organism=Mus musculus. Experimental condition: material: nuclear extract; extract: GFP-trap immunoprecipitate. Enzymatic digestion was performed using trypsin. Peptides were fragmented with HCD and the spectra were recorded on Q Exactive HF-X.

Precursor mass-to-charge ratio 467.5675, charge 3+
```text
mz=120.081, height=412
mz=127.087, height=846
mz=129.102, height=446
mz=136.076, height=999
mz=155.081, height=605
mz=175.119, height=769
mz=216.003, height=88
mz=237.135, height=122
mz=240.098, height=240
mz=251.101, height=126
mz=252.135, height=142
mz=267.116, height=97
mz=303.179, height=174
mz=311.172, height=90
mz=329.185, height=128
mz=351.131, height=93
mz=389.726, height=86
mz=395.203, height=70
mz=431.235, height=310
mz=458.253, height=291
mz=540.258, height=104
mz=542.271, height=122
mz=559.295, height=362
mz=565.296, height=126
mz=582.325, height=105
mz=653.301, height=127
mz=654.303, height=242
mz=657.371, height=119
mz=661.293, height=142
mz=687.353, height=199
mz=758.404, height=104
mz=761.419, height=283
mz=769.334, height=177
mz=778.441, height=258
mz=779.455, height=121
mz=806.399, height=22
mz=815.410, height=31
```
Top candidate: QSLEQQQQQQR (prob. 0.99)
Mods: none
Monoisotopic mass: 1399.6804 Da
Precursor mass error: +0.2 ppm
Share of listed intensity explained: 25%
Cleavages seen: 7 of 10
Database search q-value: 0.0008
Neutral mass: 1399.681 Da
Residues the ladder does not order: Q1-L3, E4-Q5
What each peak is: {"175.119": "y1", "303.179": "y2", "311.172": "b3-H2O", "329.185": "b3", "431.235": "y3", "542.271": "y4-NH3", "559.295": "y4", "687.353": "y5", "815.410": "y6"}